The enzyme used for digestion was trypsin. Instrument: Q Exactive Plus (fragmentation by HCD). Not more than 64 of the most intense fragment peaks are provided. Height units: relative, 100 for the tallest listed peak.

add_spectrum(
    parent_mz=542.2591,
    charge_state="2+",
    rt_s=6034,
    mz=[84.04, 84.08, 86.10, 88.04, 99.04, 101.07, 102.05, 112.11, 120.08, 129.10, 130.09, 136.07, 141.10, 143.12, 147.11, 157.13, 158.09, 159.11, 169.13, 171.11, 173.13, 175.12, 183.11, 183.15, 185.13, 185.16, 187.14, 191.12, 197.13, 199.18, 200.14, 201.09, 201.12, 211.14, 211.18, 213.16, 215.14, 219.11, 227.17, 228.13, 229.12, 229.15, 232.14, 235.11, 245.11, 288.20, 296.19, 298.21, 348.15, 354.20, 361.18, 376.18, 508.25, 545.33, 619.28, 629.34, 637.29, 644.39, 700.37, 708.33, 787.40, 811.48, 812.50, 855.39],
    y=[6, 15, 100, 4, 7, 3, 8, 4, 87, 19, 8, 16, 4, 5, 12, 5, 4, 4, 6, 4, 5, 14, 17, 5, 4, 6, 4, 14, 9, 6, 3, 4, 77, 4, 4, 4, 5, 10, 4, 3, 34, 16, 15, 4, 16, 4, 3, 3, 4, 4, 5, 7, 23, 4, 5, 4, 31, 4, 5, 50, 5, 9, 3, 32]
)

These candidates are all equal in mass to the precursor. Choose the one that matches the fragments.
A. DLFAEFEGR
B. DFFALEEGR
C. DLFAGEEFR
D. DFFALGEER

A

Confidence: very strong
Fragment assignments: immonium E-H2O at 84.04; immonium L/I at 86.10; a1 at 88.04; immonium E at 102.05; immonium F at 120.08; y1-NH3 at 158.09; y1 at 175.12; FA-CO internal at 191.12; AE internal at 201.09; a2 at 201.12; FA internal at 219.11; b2 at 229.12; y2 at 232.14; FAE internal at 348.15; y3 at 361.18; b3 at 376.18; y4 at 508.25; y5-H2O at 619.28; y5 at 637.29; y6 at 708.33; y7 at 855.39